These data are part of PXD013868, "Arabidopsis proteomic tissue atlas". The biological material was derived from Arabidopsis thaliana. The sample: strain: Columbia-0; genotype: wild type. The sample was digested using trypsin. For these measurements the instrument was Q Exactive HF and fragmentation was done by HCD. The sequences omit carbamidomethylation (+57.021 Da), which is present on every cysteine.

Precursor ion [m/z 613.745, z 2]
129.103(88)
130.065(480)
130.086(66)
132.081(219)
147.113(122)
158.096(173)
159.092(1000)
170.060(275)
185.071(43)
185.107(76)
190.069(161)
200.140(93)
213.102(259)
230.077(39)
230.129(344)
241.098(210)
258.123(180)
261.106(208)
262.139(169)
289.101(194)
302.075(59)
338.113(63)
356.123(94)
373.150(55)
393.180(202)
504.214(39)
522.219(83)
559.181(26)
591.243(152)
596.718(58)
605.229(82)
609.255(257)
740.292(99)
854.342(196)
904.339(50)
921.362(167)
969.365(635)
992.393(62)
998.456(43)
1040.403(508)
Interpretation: WADNMSEMDK (confident)
PTMs: none; Explained intensity: 59%; Cleavages seen: 9 of 9; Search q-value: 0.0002; Measured neutral mass: 1225.475 Da; Order taken from the database: none
Peak identities: W immonium (159.092) | y(8) (969.365) | y(9) (1040.403) | a(2) (230.129) | y(5) (609.255) | y(3) (393.180) | y(7) (854.342) | b(2) (258.123) | y(2) (262.139) | y(5)-H2O (591.243) | y(1) (147.113) | y(6) (740.292) | y(1)-H2O (129.103) | y(4) (522.219) | precursor-NH3^2 (605.229) | y(1)-NH3 (130.086) | b(3) (373.150) | int DN (230.077) | y(4)-H2O (504.214)